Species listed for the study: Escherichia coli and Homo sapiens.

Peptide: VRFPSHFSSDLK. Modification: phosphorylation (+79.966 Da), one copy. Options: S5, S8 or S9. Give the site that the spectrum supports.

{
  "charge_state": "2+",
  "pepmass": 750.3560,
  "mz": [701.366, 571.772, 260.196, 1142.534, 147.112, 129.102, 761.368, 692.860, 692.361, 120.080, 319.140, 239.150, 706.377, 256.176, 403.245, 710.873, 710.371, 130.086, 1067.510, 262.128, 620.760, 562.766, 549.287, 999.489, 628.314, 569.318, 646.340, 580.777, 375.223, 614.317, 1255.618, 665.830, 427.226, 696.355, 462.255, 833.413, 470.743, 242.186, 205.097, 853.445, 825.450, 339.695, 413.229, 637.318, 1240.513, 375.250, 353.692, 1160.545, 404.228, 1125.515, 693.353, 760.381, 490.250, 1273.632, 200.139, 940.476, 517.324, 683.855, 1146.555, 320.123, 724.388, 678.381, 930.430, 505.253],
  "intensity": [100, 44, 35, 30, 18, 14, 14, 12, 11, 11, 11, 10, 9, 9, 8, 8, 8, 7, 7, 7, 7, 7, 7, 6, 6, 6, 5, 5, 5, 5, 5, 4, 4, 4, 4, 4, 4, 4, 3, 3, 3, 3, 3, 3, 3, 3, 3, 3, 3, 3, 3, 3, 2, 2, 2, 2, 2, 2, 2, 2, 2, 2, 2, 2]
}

The fragment evidence, y_5 at 549.287, y_6 at 696.355 and y_7 at 833.413, agrees with S5 but not with S8. Looking at y_4 at 462.255, y_5 at 549.287 and y_6 at 696.355, the match is with S5, not with S9. Result: site S5, VRFPS(+79.97)HFSSDLK.

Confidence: 0.99
Fragment matches: 147.112 (y_1); 260.196 (y_2); 375.223 (y_3); 462.255 (y_4); 549.287 (y_5); 696.355 (y_6); 833.413 (y_7); 256.176 (b_2); 403.245 (b_3); 1240.513 (b_10); 620.760 (b_10^2); 129.102 (y_1-18); 130.086 (y_1-17); 242.186 (y_2-18); 999.489 (y_9-98); 1146.555 (y_10-98); 239.150 (b_2-17); 569.318 (b_5-98); 706.377 (b_6-98); 353.692 (b_6-98^2); 853.445 (b_7-98); 427.226 (b_7-98^2); 940.476 (b_8-98); 470.743 (b_8-98^2); 1142.534 (b_10-98); 571.772 (b_10-98^2); 1255.618 (b_11-98); 628.314 (b_11-98^2); 375.250 (a_3); 701.366 (precursor-98^2); 120.080 (F immonium)